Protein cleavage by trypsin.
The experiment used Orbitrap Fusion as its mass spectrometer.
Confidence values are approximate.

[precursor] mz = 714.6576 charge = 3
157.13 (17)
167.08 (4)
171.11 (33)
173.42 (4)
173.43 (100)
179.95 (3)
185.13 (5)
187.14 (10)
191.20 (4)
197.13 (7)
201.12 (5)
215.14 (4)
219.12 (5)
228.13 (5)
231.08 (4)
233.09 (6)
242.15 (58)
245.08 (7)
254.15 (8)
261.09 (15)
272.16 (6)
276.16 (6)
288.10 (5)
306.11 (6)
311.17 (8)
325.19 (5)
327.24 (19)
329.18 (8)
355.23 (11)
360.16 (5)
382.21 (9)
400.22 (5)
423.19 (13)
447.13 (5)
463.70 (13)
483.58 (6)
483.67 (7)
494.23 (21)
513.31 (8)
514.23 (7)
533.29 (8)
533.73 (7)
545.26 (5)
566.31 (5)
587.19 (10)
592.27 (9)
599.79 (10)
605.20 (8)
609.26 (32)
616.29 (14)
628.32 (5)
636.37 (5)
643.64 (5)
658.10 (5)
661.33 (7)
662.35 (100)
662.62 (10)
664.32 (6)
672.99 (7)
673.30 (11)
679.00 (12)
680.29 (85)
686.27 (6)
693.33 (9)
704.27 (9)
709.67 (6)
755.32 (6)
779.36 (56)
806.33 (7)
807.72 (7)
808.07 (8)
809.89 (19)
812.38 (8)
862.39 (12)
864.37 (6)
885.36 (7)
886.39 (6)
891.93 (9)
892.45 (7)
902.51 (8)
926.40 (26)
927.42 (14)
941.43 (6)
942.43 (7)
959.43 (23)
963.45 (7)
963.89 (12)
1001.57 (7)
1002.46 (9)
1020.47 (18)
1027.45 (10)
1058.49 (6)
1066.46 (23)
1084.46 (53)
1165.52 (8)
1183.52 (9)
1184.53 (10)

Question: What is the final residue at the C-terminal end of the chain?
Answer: The residue is lysine (K).

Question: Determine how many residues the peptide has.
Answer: 21 residues.

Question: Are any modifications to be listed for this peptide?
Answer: Affirmative: oxidation on M14 and oxidation on M19.

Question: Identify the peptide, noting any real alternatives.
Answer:
1. VAAISASDDEVGTM(ox)VADAM(ox)EK (prob. 99%)

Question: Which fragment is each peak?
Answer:
157.13 → int. AI-CO
171.11 → b2
185.13 → int. AI
201.12 → int. IS
242.15 → b3
245.08 → int. DE
254.15 → int. AIS-H2O
272.16 → int. AIS
276.16 → y2
306.11 → int. GTM(ox)
327.24 → a4
355.23 → b4
423.19 → y3
447.13 → int. SDDE
463.70 → y8²⁺
494.23 → y4
513.31 → b6
514.23 → y9²⁺
533.73 → y10-H2O²⁺
545.26 → y5-CH4SO
592.27 → y11²⁺
609.26 → y5
616.29 → y6-CH4SO
680.29 → y6
779.36 → y7
806.33 → y15-H2O²⁺
812.38 → b9-H2O
885.36 → y17-H2O²⁺
926.40 → y8
941.43 → b10-H2O
942.43 → b10-H2O M+1
959.43 → b10
963.45 → y9-CH4SO
1020.47 → y10-CH4SO
1027.45 → y9
1058.49 → b11
1066.46 → y10-H2O
1084.46 → y10
1165.52 → y11-H2O
1183.52 → y11
1184.53 → y11 M+1

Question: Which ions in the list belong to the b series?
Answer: b2, b3, b4, b6, b10 and b11.

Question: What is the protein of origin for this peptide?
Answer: Chaperonin GroEL (groL, A0A3E2VRF1, Enterocloster citroniae), residues 146 to 166 (shared; other genes: 2).